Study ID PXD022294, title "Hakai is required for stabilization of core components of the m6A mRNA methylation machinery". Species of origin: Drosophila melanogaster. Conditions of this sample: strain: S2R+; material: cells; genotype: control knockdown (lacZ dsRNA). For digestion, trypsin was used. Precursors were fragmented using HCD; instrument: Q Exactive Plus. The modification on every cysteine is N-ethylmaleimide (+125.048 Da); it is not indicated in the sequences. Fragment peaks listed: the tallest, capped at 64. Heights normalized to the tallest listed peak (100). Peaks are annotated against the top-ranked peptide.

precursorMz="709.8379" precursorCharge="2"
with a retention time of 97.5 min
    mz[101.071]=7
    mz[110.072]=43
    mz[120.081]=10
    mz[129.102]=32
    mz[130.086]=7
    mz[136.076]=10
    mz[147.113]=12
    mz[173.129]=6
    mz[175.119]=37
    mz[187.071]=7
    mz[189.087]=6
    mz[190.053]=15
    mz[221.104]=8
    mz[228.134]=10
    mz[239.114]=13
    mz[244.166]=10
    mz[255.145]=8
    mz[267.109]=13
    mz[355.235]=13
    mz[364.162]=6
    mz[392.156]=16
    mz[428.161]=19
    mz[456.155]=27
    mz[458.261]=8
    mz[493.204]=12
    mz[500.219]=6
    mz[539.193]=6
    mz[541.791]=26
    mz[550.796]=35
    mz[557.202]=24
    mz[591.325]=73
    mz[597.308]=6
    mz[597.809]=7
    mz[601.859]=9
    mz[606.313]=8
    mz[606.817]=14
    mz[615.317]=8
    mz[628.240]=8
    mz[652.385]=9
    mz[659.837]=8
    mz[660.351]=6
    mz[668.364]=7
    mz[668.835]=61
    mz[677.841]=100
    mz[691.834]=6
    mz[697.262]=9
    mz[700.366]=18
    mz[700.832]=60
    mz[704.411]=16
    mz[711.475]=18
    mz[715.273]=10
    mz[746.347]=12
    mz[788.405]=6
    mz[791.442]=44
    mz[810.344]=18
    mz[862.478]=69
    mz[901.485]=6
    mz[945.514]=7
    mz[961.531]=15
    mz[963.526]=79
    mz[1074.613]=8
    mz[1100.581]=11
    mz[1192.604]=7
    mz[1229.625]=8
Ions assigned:
175.119	y1
591.325	y5
704.411	y6
791.442	y7
862.478	y8
963.526	y9
1100.581	y10
550.796	y10^2+
1229.625	y11
615.317	y11^2+
190.053	b1
456.155	b3
557.202	b4
628.240	b5
715.273	b6
945.514	y9-18
541.791	y10-18^2+
606.313	y11-18^2+
392.156	b3-64
493.204	b4-64
539.193	b4-18
697.262	b6-18
810.344	b7-18
428.161	a3
677.841	p-64^2+
700.832	p-18^2+
221.104	int. HT-18
239.114	int. HT
267.109	int. EH
110.072	imm. H
136.076	imm. Y
Match: [Acetyl]-M[Oxidation]EHTASLPGYVR, secure
Molecular formula: C61H95N17O20S | Precursor error: -3.3 ppm | Source protein: Disco-interacting protein 2 (DIP2, Q9W0S9) | Observed mass: 1417.661 Da